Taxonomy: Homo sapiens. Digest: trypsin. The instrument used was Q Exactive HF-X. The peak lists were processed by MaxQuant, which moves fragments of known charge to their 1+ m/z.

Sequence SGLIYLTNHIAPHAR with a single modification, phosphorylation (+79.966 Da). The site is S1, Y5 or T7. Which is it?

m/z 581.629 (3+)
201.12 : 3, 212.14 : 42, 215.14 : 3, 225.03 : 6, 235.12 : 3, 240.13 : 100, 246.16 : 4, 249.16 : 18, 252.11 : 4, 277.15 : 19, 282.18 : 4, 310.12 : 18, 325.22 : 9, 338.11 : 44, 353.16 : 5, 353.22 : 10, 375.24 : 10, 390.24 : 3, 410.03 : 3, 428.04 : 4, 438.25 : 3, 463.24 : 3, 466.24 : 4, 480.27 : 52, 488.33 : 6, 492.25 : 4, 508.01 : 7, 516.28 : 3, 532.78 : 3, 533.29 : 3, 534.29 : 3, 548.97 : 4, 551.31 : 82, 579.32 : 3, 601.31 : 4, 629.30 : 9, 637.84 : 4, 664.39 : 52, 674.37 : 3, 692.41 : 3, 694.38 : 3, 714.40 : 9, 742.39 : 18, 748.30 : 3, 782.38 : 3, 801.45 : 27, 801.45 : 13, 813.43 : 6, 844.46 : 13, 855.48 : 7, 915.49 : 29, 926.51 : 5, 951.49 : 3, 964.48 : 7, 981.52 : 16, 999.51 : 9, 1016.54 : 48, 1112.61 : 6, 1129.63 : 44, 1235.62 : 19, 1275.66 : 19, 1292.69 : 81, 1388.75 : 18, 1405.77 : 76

S1 is the site: S[+79.9663]GLIYLTNHIAPHAR. A fit to b3 at 338.11, y11 at 1292.69 and y12 at 1405.77 is obtained with S1 and not with Y5. ion(s): y9 at 1016.54, y11 at 1292.69 and y12 at 1405.77 | fits: S1 | does not fit: T7.

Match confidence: confident
Peaks accounted for:
y2 +AR 246.16
y4 +PH 480.27
y5 +A 551.31
y6 +I 664.39
y7 +H 801.45
y8 +N 915.49
y9 +T 1016.54
y10 +L 1129.63
y11 +Y 1292.69
y12 +I 1405.77
b2 +S[+79.9663]G 225.03
b3 +L 338.11
y4-17 463.24
y9-17 999.51
y11-17 1275.66
y11-18(2+) 637.84
y12-17 1388.75
y12-18(2+) 694.38
b3-98 240.13
b4-98 353.22
b5-98 516.28
b8-98 844.46
b9-98 981.52
a3 310.12
parent-98(3+) 548.97
int. LT 215.14
int. PH 235.12
int. IY-28 249.16
int. NH 252.11
int. IY 277.15
int. IAP 282.18
int. TNH 353.16
int. LIY 390.24
int. LTNH 466.24